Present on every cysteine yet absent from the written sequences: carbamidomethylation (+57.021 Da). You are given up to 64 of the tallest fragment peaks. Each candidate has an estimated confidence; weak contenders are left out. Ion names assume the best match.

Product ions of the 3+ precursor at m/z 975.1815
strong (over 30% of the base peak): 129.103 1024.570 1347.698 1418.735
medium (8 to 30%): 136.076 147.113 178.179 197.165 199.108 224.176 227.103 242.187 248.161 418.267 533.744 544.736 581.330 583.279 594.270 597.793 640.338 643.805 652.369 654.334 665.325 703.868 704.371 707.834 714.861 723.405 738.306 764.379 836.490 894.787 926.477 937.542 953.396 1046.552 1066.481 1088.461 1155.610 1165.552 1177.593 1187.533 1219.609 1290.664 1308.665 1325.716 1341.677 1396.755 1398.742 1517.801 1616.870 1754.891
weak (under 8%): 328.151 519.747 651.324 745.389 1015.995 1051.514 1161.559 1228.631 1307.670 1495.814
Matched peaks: none made
First choice: unidentified
Measured neutral mass: 2922.523 Da

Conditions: The digesting enzyme was trypsin. Acquisition details: instrument Orbitrap Fusion Lumos, fragmentation HCD.